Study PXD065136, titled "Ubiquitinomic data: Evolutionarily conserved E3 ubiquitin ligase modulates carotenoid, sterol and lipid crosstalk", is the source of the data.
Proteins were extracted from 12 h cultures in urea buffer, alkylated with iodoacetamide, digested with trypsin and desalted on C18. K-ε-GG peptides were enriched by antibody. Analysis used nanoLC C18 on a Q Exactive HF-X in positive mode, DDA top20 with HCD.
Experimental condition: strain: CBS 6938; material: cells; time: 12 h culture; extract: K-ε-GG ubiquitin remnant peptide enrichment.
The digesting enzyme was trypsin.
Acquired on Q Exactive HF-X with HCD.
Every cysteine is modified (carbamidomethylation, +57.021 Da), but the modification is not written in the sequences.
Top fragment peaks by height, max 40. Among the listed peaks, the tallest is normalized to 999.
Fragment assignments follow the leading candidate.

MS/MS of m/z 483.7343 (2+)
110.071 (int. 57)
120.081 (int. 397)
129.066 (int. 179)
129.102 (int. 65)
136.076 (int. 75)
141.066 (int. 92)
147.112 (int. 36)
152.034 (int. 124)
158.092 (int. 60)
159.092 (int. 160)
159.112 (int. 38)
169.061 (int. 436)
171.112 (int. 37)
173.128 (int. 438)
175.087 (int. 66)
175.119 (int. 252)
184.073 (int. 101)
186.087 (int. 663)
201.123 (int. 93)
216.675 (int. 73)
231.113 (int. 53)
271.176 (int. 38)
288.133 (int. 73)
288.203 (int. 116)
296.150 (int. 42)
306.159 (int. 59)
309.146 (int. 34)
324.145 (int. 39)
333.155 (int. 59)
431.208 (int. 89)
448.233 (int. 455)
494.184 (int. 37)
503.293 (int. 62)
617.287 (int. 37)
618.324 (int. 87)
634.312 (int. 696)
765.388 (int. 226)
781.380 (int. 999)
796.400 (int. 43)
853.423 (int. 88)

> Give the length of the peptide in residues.
The peptide has 7 residues.

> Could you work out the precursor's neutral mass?
965.454 Da; that is (m/z − 1.00728) times 2.

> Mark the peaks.
| m/z | ion |
|---|---|
| 175.119 | y1 |
| 288.203 | y2 |
| 448.233 | y3 |
| 634.312 | y4 |
| 781.380 | y5 |
| 186.087 | b2 |
| 333.155 | b3 |
| 271.176 | y2-17 |
| 431.208 | y3-17 |
| 617.287 | y4-17 |
| 309.146 | y4-17^2+ |
| 169.061 | b2-17 |
| 158.092 | a2 |
| 494.184 | internal FWC |
| 120.081 | Imm-F |
| 159.092 | Imm-W |

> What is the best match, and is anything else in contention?
1. GQFWCIR (confidence 0.99)

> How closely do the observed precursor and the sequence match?
Using the theoretical m/z of 483.7344, one obtains an error of -0.1 ppm.